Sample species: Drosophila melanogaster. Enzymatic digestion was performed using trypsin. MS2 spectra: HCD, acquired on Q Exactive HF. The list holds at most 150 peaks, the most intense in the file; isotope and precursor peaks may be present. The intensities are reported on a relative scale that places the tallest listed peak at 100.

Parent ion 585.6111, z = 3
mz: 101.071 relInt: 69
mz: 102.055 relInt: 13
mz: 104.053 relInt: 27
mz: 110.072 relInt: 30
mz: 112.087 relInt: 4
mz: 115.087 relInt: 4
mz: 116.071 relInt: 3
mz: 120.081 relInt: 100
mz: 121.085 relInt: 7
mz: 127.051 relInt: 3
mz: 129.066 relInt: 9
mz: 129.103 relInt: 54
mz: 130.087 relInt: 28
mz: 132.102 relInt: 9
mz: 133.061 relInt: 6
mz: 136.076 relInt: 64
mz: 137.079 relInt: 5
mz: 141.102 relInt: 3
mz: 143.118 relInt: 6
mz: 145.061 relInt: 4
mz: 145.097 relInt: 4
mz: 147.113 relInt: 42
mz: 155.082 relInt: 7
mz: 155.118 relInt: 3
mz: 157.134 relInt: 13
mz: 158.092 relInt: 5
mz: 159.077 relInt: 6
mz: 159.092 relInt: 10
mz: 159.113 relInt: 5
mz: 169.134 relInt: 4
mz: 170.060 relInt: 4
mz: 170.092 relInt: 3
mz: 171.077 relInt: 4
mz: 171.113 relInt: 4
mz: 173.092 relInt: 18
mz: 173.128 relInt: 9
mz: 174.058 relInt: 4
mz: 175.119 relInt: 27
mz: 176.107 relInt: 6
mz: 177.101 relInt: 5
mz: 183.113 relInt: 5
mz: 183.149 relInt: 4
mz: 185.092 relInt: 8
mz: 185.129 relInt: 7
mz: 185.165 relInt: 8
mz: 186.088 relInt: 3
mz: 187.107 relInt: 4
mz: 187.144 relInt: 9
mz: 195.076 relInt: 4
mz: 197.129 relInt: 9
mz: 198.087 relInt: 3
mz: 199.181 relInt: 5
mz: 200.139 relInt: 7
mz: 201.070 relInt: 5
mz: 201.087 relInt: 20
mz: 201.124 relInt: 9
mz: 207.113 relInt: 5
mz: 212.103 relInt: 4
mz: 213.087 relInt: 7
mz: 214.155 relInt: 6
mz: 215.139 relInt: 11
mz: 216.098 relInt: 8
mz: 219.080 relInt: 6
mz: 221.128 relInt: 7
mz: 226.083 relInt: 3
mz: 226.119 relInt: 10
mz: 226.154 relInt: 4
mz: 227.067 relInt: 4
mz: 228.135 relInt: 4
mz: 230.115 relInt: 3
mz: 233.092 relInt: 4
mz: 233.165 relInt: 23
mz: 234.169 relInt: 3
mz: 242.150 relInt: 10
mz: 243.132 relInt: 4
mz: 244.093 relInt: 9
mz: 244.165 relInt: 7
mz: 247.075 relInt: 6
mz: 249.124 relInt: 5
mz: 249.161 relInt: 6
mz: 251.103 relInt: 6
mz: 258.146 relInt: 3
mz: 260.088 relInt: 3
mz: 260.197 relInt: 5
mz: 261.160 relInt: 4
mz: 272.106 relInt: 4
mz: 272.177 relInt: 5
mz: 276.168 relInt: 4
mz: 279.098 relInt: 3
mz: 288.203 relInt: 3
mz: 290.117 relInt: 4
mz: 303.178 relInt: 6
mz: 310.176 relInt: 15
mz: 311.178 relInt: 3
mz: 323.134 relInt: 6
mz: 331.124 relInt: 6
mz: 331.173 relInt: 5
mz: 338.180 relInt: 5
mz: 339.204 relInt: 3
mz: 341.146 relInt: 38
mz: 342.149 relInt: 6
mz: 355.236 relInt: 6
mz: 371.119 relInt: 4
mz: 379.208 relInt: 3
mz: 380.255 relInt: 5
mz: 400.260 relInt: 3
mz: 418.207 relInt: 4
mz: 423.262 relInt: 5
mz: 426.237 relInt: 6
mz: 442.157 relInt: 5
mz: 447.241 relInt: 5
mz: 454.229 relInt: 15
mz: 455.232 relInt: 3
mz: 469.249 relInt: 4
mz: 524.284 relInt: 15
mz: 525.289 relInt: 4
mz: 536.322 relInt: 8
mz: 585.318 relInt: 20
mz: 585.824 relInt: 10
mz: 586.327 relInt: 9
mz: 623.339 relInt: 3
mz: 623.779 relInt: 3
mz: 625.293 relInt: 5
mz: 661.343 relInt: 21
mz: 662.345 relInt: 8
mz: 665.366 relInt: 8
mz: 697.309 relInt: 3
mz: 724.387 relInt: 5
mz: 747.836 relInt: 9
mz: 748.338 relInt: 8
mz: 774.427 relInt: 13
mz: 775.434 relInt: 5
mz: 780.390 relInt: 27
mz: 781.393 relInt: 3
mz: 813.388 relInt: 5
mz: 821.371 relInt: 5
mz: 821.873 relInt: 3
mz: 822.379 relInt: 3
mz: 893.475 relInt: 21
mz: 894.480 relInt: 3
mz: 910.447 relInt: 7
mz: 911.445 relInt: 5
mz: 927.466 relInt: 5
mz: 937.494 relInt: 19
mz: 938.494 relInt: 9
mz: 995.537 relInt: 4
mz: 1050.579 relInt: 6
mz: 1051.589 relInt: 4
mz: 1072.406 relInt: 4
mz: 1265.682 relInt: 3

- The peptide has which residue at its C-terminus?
  Arginine, written R.

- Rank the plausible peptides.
  MDQDSGAIYLHSVYR
Estimated probability: 0.99
Other contenders: none

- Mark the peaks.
  101.071 (immonium Q), 136.076 (immonium Y), 110.072 (immonium H), 104.053 (immonium M), 175.119 (y1), 661.343 (y5), 937.494 (y7), 524.284 (y4), 774.427 (y6), 242.150 (int(GAI)), 938.494 (y7 iso1), 216.098 (int(SGA)), 662.345 (y5 iso1), 1050.579 (y8), 219.080 (a2), 247.075 (b2), 331.124 (int(QDS)), 137.079 (immonium Y iso1), 775.434 (y6 iso1), 331.173 (y5^2+), 158.092 (y1-17), 338.180 (y2), 469.249 (y7^2+), 525.289 (y4 iso1), 1051.589 (y8 iso1), 112.087 (immonium R-17), 198.087 (int(SGA-18)), 379.208 (y6-17^2+), 260.088 (int(DSG))

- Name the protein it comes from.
  AT18312p (CG10407-RA, C1C588), residues 110 to 124; the same sequence is also encoded elsewhere (other genes: 1).

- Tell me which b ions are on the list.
  b2.

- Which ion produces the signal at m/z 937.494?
  The annotation at m/z 937.494 is y7, which stands for the last 7 residues (YLHSVYR), charge 1+.

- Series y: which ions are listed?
  y1, y2, y4, y5, y6, y7 and y8.